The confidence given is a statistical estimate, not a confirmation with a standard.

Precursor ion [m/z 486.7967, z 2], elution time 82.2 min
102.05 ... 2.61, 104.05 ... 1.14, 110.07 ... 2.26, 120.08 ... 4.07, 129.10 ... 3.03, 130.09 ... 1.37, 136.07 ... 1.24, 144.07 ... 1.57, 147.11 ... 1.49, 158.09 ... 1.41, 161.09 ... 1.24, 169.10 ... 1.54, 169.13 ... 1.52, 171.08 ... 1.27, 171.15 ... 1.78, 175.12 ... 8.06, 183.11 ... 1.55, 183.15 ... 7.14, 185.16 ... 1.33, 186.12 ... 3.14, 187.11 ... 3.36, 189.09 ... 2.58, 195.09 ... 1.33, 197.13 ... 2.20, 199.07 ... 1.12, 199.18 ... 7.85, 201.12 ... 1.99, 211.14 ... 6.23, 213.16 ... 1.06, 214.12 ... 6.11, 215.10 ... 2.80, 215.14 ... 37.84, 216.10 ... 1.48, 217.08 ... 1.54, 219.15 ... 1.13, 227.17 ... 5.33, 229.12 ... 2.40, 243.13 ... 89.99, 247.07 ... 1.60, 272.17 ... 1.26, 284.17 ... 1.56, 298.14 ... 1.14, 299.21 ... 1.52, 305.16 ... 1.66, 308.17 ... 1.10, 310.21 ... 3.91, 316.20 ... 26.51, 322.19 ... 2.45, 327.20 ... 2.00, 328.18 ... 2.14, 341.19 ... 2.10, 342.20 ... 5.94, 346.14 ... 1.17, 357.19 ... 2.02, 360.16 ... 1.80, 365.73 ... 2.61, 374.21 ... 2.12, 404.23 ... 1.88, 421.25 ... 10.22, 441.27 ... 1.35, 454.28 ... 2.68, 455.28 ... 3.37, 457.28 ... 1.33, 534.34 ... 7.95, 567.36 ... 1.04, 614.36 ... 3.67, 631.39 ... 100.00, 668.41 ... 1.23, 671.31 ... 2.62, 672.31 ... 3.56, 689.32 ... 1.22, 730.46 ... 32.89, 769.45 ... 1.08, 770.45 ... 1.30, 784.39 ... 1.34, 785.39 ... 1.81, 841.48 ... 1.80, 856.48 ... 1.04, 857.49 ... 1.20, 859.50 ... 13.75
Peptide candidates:
#1 IEVPIVFR | 0.99
Theoretical neutral mass: 971.5804 Da
Intensity explained: 79%
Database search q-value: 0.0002
Observed mass: 971.579 Da
Peak labels:
102.05  Imm-E
120.08  Imm-F
158.09  y_1-NH3+
169.13  int VP-CO
175.12  y_1+
183.15  int PI-CO
185.16  int IV-CO
197.13  int VP
201.12  int EV-CO
211.14  int PI
213.16  int IV
215.14  a_2+
229.12  int EV
243.13  b_2+
305.16  y_2-NH3+
310.21  int VPI
316.20  y_5++
322.19  y_2+
342.20  b_3+
365.73  y_6++
404.23  y_3-NH3+
421.25  y_3+
457.28  int PIVF
534.34  y_4+
614.36  y_5-NH3+
631.39  y_5+
730.46  y_6+
841.48  y_7-H2O+
859.50  y_7+

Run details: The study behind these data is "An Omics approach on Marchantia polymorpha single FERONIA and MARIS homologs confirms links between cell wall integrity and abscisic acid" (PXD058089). The sample was prepared from Marchantia polymorpha. Sample conditions: run type: fraction series; material: thallus with rhizoids; pooled conditions: Tak-1, Tak-2, Mpfer-1, Mpmri-1; extract: strong cation exchange fractionation; fraction: SCX fraction 8. Digestion: trypsin. Instrument: Q Exactive Plus (fragmentation by HCD).